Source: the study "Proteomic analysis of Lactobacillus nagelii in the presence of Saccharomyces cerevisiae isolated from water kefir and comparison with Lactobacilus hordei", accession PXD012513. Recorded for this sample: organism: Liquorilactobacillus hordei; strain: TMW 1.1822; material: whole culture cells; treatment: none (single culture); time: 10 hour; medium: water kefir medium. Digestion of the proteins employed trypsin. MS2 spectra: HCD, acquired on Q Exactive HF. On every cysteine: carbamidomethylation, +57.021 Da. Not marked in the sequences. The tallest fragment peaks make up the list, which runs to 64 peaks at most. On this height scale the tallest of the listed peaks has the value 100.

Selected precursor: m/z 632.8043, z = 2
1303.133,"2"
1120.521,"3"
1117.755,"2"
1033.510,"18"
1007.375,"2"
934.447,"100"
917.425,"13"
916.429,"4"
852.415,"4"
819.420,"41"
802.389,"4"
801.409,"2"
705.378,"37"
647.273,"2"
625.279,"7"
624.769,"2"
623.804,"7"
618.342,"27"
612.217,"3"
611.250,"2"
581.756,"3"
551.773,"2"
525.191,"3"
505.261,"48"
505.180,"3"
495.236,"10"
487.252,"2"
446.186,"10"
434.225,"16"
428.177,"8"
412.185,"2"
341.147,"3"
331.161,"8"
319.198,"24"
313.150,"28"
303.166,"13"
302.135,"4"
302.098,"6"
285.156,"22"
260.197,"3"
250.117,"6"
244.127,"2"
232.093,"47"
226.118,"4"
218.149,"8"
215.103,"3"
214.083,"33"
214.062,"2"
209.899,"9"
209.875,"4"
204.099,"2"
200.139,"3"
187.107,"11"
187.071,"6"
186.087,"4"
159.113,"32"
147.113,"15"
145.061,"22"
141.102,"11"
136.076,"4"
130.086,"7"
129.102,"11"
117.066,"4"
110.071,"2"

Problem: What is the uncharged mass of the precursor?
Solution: 1263.594 Da. Working: subtract the proton mass 1.00728 from the m/z, then multiply by 2.

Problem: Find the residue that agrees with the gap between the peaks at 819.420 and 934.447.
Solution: A residue mass of 115.027, that of aspartate (D), matches the observed gap of 115.027.

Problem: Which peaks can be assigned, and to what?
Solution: 147.113 y1, 218.149 y2, 319.198 y3, 434.225 y4, 505.261 y5, 618.342 y6, 705.378 y7, 819.420 y8, 934.447 y9, 1033.510 y10, 145.061 b2, 232.093 b3, 331.161 b4, 446.186 b5, 129.102 y1-H2O, 130.086 y1-NH3, 200.139 y2-H2O, 487.252 y5-H2O, 801.409 y8-H2O, 802.389 y8-NH3, 916.429 y9-H2O, 917.425 y9-NH3, 551.773 y11-H2O 2+, 214.083 b3-H2O, 313.150 b4-H2O, 428.177 b5-H2O, 117.066 a2, 204.099 a3, 303.166 a4, 623.804 precursor-H2O 2+, 159.113 SV-CO internal, 187.071 AD internal, 187.107 SV internal, 215.103 VD internal, 226.118 GSV-H2O internal, 244.127 GSV internal, 302.135 SVD internal

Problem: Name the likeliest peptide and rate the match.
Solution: SGSVDNSIADTAK
Certainty: secure

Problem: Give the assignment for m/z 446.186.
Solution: m/z 446.186, ion b5, the first 5 residues (SGSVD), charge 1+.

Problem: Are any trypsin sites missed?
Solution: There are none.